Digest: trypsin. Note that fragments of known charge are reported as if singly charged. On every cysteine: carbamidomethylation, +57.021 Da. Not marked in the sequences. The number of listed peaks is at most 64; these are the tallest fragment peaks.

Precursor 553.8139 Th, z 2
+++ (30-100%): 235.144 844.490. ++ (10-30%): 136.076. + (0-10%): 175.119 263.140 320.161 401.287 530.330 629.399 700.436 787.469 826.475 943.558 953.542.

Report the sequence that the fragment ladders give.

The neutral mass is 1105.613 Da for the 2+ precursor at m/z 553.8139.

y series, reading in from the C-terminus, initial value water plus a proton (19.018):
y1 175.119: +156.101 = R
y3 401.287: +226.168 = possibly L/I + L/I
y4 530.330: +129.043 = E
y5 629.399: +99.069 = V
y6 700.436: +71.037 = A
y7 787.469: +87.033 = S
y8 844.490: +57.021 = G
y9 943.558: +99.068 = V
Remaining mass between the last y ion and MH+: 163.06 = Y

b ions in order from the N-terminus, measured from a proton (1.007):
b2 263.140: +262.133 = tentatively V + Y, order unknown
b3 320.161: +57.021 = G

From these steps alone: YVGSAVE(226.168 Da)R.

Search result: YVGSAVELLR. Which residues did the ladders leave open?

LL accounts for the 226.168 gap (calc. 226.168).
The whole peptide comes to 1105.613 Da, against 1105.613 measured.

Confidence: firm
Peak annotations: 175.12 y1 | 401.29 y3 | 530.33 y4 | 629.40 y5 | 700.44 y6 | 787.47 y7 | 844.49 y8 | 943.56 y9 | 263.14 b2 | 320.16 b3 | 826.48 y8-H2O | 235.14 a2 | 136.08 immonium Y